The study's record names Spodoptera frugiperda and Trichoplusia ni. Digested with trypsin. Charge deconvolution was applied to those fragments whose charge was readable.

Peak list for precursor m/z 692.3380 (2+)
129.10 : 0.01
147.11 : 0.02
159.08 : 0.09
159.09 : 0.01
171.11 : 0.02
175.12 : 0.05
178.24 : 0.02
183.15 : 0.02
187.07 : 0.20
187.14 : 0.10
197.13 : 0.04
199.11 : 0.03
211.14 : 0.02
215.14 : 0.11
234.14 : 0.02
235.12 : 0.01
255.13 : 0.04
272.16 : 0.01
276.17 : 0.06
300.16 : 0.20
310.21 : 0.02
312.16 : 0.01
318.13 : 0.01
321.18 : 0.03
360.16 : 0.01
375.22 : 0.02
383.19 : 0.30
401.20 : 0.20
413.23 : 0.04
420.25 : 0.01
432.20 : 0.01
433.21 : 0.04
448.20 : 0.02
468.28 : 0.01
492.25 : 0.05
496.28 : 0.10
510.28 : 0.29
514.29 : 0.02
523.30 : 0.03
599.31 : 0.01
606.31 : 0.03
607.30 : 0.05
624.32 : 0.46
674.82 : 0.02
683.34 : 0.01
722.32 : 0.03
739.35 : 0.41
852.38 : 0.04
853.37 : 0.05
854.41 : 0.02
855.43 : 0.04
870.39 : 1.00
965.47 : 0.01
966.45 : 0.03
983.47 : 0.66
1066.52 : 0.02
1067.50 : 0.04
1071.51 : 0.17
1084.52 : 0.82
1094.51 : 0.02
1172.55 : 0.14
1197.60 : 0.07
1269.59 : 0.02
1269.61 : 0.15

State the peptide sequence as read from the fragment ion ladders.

For precursor m/z 692.3380 and charge 2+: neutral mass 1382.661 Da.

Start at 19.018 (water plus a proton) and follow the y series from the C-terminus:
y1 175.12: +156.10 = R
y2 276.17: +101.05 = T
y3 413.23: +137.06 = H
y4 510.28: +97.05 = P
y5 624.32: +114.04 = N
y6 739.35: +115.03 = D
y7 870.39: +131.04 = M
y8 983.47: +113.08 = L/I
y9 1084.52: +101.05 = T
y10 1197.60: +113.08 = L/I
Whole peptide (MH+) minus the last y ion: 186.07 = a gap (could be W, or A + D, or E + G, in either order)

b series, N-terminal residue first, counted from a proton (1.007):
b? 187.07: +186.06 = a gap (could be W, or A + D, or E + G, in either order)
b? 300.16: +113.09 = L/I
b? 401.20: +101.04 = T
b? 514.29: +113.09 = L/I

Sequence with mass gaps: <gap 186.06>LTLMDNPHTR. Mass does not tell L from I, so L stands for either.

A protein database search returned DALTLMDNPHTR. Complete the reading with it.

The gap of 186.06 is DA, calculated 186.064.
Whole peptide: calculated 1382.661 Da, measured 1382.661.

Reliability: almost certain
Fragment matches:
159.08: a2+
175.12: y1+
187.07: b2+
187.14: LT-CO internal
197.13: LT-H2O internal
215.14: LT internal
235.12: PH internal
272.16: a3+
276.17: y2+
300.16: b3+
383.19: b4-H2O+
401.20: b4+
413.23: y3+
496.28: b5-H2O+
510.28: y4+
514.29: b5+
599.31: y10++
606.31: y5-H2O+
607.30: y5-NH3+
624.32: y5+
683.34: precursor-H2O++
722.32: y6-NH3+
739.35: y6+
852.38: y7-H2O+
853.37: y7-NH3+
870.39: y7+
965.47: y8-H2O+
966.45: y8-NH3+
983.47: y8+
1066.52: y9-H2O+
1067.50: y9-NH3+
1084.52: y9+
1197.60: y10+